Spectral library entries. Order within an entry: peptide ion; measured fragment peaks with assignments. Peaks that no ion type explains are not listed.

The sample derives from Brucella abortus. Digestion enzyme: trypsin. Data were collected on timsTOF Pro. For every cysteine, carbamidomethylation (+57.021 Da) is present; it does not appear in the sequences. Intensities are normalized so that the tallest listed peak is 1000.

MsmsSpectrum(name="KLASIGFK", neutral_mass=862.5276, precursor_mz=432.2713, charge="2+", masses=np.array([276.161, 294.181, 351.197, 464.282, 495.322, 551.322, 552.348, 553.344, 570.360, 622.357, 735.443]), heights=np.array([73, 167, 84, 309, 95, 413, 96, 133, 77, 1000, 828]), label=["y5²⁺", "y2", "y3", "y4", "b5-H2O", "y5", "b6-H2O", "b6-NH3", "b6", "y6", "y7"])
Probability: 0.99

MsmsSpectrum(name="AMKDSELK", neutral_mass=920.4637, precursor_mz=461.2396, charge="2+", masses=np.array([260.198, 360.199, 375.171, 476.272, 573.287, 591.301, 644.277, 662.282, 719.394, 850.434, 921.470]), heights=np.array([86, 60, 95, 255, 330, 646, 53, 106, 1000, 305, 442]), label=["y2", "y6²⁺", "MKD internal", "y4", "y5-H2O", "y5", "b6-H2O", "b6", "y6", "y7", "precursor"])
Probability: 0.99

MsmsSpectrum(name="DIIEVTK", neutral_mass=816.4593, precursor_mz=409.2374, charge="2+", masses=np.array([201.122, 230.127, 230.150, 243.135, 248.162, 342.204, 347.228, 443.252, 458.264, 471.254, 476.271, 589.356]), heights=np.array([49, 29, 135, 220, 273, 49, 178, 49, 179, 34, 551, 1000]), label=["a2", "y4-NH3²⁺", "y2-H2O", "IE internal", "y2", "b3", "y3", "a4", "y4-H2O", "b4", "y4", "y5"])
Probability: 0.95